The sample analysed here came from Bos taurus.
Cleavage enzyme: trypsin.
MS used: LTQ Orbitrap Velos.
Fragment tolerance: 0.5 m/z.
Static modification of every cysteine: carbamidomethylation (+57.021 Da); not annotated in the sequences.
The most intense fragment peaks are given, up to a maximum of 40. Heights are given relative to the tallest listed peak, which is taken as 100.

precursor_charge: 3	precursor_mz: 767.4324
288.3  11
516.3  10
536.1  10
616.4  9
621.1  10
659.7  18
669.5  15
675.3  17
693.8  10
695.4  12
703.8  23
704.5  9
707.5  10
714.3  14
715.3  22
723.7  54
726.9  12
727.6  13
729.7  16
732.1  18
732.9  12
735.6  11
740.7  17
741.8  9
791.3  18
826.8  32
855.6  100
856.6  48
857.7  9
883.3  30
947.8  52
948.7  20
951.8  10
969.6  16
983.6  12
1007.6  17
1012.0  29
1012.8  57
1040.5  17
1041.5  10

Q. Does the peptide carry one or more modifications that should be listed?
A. Negative.

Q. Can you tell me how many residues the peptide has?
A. A total of 19 residues.

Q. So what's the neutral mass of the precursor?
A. 2299.275 Da = 3 × (m/z − 1.00728).

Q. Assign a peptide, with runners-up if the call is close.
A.
1. NYEEIAKVEKLKPLEVELR (99%)

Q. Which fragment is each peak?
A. 288.3 (y2), 516.3 (y4), 536.1 (b4), 659.7 (b11^2), 675.3 (y17^3), 723.7 (b12^2), 726.9 (y12^2), 729.7 (y18^3), 791.3 (y13^2), 826.8 (y14^2), 855.6 (y7), 856.6 (y7 13C), 883.3 (y15^2), 947.8 (y16^2), 983.6 (y8), 1012.0 (y17^2)